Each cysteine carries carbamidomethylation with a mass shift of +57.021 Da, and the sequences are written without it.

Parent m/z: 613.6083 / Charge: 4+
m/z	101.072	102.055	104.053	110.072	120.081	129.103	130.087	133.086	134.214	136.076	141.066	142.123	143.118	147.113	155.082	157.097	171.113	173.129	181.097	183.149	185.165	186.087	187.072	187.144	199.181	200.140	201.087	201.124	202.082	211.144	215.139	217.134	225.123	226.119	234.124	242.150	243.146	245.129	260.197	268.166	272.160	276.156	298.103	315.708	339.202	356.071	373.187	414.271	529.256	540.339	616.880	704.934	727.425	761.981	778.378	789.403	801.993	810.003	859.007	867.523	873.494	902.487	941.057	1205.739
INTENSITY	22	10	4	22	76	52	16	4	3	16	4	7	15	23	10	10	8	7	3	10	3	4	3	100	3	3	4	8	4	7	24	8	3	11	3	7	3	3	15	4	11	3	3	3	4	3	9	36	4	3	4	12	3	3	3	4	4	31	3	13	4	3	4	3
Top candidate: TIGVSNFNPLQIERILNKPGLK
Confidence in the match: 0.90
Next best: none close
Mods: none
Molecular formula: C111H187N31O31
Calculated monoisotopic mass: 2450.4009 Da
Explained intensity: 72%
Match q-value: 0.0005
Protein: Aldo-keto reductase family 1 member B1 (Akr1b1, P45376)
Location: 156-177
Protein's organism: Mus musculus
Measured neutral mass: 2450.404 Da
Fragment annotation:
a2 187.144
Imm-F 120.081
y1-H2O 129.103
y4 414.271
y14²⁺ 810.003
b2 215.139
y1 147.113
Imm-Q 101.072
y1-NH3 130.087
int. IG-CO 143.118
y2 260.197
y12²⁺ 704.934
b3 272.160
Imm-E 102.055
int. PG 155.082
int. GV 157.097
int. PL-CO 183.149
int. IG 171.113
int. LQ 242.150
int. PL 211.144
int. PLQ 339.202
int. PGL 268.166
int. SN 202.082
y14³⁺ 540.339
y19³⁺ 727.425
int. NK 243.146

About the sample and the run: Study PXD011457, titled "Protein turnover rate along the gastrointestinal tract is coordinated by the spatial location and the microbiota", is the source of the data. Source species: Mus musculus. Experimental condition: fraction: SAX fraction pH 3. enzyme=trypsin. Fragmentation | HCD.